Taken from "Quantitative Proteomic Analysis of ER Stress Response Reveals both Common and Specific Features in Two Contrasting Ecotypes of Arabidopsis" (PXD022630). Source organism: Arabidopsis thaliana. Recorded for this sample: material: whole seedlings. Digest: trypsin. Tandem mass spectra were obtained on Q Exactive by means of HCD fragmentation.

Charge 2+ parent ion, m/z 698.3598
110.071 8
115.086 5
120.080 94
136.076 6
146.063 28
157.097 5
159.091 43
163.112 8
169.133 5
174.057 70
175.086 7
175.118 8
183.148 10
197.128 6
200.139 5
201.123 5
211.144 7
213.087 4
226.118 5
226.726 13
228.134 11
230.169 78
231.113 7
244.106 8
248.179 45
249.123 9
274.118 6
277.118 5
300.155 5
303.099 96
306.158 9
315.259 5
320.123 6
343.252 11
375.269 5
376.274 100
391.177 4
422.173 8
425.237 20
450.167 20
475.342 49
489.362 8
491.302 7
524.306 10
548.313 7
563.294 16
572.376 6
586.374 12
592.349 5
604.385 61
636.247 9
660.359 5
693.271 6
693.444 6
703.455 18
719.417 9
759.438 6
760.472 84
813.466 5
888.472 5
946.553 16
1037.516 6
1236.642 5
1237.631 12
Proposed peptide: (ac)-MEFWGVEVK(tmt) (high)
PTMs: acetylation on the N-terminus and a TMT 6/10/11-plex tag on K9
Calculated mass: 1394.7107 Da
Explained intensity: 70%
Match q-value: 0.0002
Neutral mass: 1394.705 Da
Annotation:
- 376.27: y1
- 475.34: y2
- 604.39: y3
- 703.46: y4
- 760.47: y5
- 946.55: y6
- 174.06: b1
- 303.10: b2
- 450.17: b3
- 636.25: b4
- 693.27: b5
- 586.37: y3-H2O
- 146.06: a1
- 422.17: a3
- 157.10: int GV
- 244.11: int WG
- 249.12: int EF-CO
- 277.12: int EF
- 391.18: int FWG
- 120.08: immonium F
- 159.09: immonium W
- 230.17: tag ion